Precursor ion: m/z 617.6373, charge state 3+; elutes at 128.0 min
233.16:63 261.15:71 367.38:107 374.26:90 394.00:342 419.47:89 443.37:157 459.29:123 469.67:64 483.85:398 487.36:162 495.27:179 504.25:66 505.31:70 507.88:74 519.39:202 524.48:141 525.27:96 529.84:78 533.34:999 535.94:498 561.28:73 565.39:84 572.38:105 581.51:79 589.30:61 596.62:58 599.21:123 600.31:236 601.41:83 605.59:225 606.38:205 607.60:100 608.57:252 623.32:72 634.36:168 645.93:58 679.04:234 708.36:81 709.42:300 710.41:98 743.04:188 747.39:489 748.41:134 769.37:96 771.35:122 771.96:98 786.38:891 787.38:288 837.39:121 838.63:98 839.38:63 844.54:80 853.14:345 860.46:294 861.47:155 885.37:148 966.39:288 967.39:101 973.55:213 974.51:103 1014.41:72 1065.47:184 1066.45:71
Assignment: [+57.0215]-FKDIFEEVYQQGYK
Certainty: tentative, 55%
Precursor neutral mass: 1849.890 Da
Peak identities: 367.38: y3, 394.00: y6++, 419.47: b6++, 443.37: y7++, 483.85: b7++, 495.27: y4, 507.88: y8++, 524.48: b8-H2O++, 533.34: b8++, 561.28: b4, 572.38: y9++, 623.32: y5, 645.93: y10++, 679.04: b10++, 708.36: b5, 743.04: b11++, 769.37: y6-NH3, 771.35: b12++, 786.38: y6, 787.38: y6 iso1, 837.39: b6, 853.14: b13++, 885.37: y7, 966.39: b7, 967.39: b7 iso1, 1014.41: y8, 1065.47: b8, 1066.45: b8 iso1

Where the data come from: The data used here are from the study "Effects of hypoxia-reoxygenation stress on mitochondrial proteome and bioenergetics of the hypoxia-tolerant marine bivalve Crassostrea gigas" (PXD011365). The sample was prepared from Magallana gigas. Sample details: material: gill mitochondria; extract: phosphoprotein-enriched mitochondrial proteins. Digestion: trypsin. Note that fragmentation was by CID. The fragment scans are low resolution (about ±0.5 m/z).